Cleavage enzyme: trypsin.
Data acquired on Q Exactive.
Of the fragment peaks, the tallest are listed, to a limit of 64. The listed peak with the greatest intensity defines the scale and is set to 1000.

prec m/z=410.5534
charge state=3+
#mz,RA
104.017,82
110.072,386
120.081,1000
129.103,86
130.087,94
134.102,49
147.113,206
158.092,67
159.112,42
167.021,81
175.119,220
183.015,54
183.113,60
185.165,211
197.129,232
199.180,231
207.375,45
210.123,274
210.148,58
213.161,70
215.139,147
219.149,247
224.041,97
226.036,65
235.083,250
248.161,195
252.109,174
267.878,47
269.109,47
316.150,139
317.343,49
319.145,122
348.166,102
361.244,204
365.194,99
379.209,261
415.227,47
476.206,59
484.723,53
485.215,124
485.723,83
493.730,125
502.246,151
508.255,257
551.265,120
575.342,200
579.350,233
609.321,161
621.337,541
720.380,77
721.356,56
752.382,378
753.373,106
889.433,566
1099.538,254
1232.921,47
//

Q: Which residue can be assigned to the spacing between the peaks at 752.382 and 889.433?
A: The spacing of 137.051 matches histidine (H), whose residue mass is 137.059.

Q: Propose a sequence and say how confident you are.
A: ILNHMLEGFR
Estimated confidence: 99%

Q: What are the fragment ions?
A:
175.119 → y1
379.209 → y3
508.255 → y4
621.337 → y5
752.382 → y6
889.433 → y7
502.246 → y8^2+
609.321 → b5
158.092 → y1-17
493.730 → y8-17^2+
1099.538 → y9-17
199.180 → a2
252.109 → int. NH
269.109 → int. HM
365.194 → int. LNH
110.072 → H immonium
120.081 → F immonium